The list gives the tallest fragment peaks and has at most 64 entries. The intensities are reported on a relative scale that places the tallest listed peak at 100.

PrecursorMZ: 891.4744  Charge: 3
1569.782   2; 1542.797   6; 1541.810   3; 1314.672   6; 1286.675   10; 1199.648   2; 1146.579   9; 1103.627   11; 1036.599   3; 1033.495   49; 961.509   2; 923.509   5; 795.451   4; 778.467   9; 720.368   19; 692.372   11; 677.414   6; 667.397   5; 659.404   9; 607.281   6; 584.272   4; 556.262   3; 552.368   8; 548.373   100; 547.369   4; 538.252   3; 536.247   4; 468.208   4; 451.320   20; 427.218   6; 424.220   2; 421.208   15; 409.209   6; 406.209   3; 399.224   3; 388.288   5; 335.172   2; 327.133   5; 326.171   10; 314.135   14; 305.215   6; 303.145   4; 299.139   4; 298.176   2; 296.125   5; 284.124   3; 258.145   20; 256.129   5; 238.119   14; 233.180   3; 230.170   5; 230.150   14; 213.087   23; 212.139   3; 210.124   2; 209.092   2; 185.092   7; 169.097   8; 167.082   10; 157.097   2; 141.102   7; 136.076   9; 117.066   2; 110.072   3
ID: YRSEALPTDLPAPSAPDLTEPK[TMTpro] (confident, 99%)
Modified residues: a TMTpro tag on K22
Bond coverage: 11 of 21
Precursor neutral mass: 2671.401 Da
Residues the ladder does not order: Y1-E4, P7-D9, P11-A12, P13-A15, P16-L18
Peak labels: y1 = 451.32, y2 = 548.37, y3 = 677.41, y4 = 778.47, y7 = 1103.63, b4 = 536.25, b5 = 607.28, b6 = 720.37, b9 = 1033.50, b10 = 1146.58, b12 = 1314.67, b15 = 1569.78, y3-H2O = 659.40, b2-NH3 = 303.15, a6 = 692.37, a12 = 1286.68, internal-PA-CO = 141.10, internal-PS-CO = 157.10, internal-PS-H2O = 167.08, internal-PA = 169.10, internal-PS = 185.09, internal-PD = 213.09, internal-APS-H2O = 238.12, internal-APS = 256.13, internal-APD = 284.12, internal-PTD-H2O = 296.13, internal-PTD = 314.14, internal-DLP = 326.17, internal-PAPSA = 424.22, internal-LPTD = 427.22, internal-PSAPD = 468.21, internal-PDLTE = 556.26, imm(Y) = 136.08, intact tag = 305.22

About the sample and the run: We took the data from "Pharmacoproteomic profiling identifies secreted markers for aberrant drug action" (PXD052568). The sample originates from Homo sapiens. Secretome or cell samples prepared by SP3 with trypsin/LysC digestion, TMT or TMTpro labelling, and high-pH reversed-phase fractionation. Nano-LC C18 (50 cm) separation, data-dependent HCD on Q Exactive or Orbitrap Fusion Lumos. Experimental condition: strain: HepaRG. The proteins were cleaved with trypsin.